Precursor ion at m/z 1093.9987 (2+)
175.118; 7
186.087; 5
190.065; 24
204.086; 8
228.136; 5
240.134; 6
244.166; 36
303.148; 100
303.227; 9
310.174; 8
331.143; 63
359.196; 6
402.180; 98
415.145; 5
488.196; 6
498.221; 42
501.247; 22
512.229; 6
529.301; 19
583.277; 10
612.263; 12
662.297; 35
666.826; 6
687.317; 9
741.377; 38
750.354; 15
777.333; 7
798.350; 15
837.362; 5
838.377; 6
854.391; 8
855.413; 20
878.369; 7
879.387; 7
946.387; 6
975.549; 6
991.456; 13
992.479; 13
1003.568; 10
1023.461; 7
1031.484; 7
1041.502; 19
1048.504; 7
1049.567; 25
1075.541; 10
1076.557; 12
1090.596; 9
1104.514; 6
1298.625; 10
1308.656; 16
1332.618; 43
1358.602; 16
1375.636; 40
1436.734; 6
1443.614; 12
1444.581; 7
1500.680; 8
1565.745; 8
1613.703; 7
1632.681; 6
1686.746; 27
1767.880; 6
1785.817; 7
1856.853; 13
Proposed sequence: [+57.0215]-C[+57.0215]IAVGESDGSIWNPDGIDPK
Est. probability: 75%
Also possible: none in contention
Measured neutral mass: 2185.983 Da
Peak labels:
mz,ion
190.065,a1
228.136,int AVG
244.166,y2
303.148,a2
331.143,b2
359.196,y3
402.180,b3
498.221,int PDGID
501.247,b4
529.301,y5
687.317,b6
741.377,y7
855.413,y8
946.387,b9
1041.502,y9
1298.625,y12
1500.680,y14
1686.746,y16
1785.817,y17
1856.853,y18

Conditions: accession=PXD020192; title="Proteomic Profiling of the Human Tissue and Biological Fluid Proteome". Derived from Homo sapiens. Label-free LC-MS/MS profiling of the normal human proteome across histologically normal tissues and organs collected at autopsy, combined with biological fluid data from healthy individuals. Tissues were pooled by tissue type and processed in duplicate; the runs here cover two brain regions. Cleavage enzyme: trypsin. Peptides were fragmented with HCD and the spectra were recorded on Q Exactive HF.